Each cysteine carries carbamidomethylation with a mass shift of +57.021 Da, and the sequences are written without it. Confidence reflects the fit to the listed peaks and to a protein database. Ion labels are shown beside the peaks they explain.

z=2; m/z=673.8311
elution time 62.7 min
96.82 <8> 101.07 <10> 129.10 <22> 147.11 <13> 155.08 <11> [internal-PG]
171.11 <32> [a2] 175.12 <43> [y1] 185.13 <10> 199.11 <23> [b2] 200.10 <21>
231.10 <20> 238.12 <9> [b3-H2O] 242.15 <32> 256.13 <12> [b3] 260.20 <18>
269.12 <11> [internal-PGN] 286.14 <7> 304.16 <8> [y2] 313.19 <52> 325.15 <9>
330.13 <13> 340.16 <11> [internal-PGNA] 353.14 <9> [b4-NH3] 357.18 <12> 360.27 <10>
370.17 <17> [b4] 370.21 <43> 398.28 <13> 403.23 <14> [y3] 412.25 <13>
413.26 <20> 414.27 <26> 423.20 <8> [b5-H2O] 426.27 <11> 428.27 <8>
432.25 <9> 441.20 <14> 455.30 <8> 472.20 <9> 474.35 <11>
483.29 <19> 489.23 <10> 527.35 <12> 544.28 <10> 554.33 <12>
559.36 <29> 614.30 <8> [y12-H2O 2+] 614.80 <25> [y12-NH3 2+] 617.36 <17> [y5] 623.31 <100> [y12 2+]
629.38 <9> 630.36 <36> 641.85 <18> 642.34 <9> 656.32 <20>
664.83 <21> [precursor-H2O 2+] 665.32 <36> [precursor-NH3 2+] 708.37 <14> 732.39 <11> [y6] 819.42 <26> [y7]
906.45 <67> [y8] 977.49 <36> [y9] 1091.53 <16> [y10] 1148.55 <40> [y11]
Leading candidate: TPGNASSDTIVER [0.99]
Modifications: none
Formula: C54H91N17O23
Precursor error: +0.2 ppm
Explained intensity: 49%
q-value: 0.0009
Neutral mass: 1345.648 Da
Specificity: one end was not made by the enzyme
Order taken from the database: T9-I10

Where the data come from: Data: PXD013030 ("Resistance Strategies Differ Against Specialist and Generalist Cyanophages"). Proteins were subjected to digestion with trypsin. Mass spectrometer: Q Exactive. Fragmentation method: HCD.